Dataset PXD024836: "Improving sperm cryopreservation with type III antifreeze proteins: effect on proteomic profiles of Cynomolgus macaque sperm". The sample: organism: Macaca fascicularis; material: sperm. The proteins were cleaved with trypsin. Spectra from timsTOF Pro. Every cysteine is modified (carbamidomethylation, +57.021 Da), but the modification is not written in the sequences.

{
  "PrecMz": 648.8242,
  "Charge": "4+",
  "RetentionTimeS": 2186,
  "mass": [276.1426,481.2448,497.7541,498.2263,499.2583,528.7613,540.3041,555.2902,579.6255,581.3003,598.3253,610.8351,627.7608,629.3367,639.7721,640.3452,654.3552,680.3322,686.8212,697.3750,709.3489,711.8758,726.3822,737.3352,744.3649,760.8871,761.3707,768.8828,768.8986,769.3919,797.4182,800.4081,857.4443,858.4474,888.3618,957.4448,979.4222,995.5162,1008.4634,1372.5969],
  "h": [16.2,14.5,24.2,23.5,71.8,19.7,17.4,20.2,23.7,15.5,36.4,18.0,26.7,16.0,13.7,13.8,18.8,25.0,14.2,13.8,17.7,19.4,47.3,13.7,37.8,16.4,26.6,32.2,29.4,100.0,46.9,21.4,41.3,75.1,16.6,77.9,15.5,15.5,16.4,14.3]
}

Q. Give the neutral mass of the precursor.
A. 2591.268 Da, found by subtracting 1.00728 from the m/z and multiplying the difference by 4.

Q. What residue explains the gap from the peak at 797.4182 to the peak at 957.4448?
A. With a residue mass of 160.0306, cysteine (C) with carbamidomethylation matches the gap of 160.0266.

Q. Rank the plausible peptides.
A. KLQCVDLHIISNDVCAQVHSQK, probability 99%

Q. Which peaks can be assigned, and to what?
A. {"y4": 499.2583, "y5 +V": 598.3253, "y6 +Q": 726.3822, "y7 +A": 797.4182, "y8 +C": 957.4448, "y9 2+ +V": 528.7613, "b5": 629.3367, "b6 +D": 744.3649, "b7 +L": 857.4443, "b8 2+ +H": 497.7541, "b10 2+ +II": 610.8351, "b11 2+ +S": 654.3552, "b13 2+ +ND": 768.8828, "y4-H2O": 481.2448, "y5-NH3": 581.3003, "y6-NH3": 709.3489}

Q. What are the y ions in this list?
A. y4, y5, y6, y7, y8 and y9.

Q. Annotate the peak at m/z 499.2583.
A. Peak m/z 499.2583 -> y4: the last 4 residues (HSQK), charge 1+.

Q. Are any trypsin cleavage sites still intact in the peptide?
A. missed=1; after K1.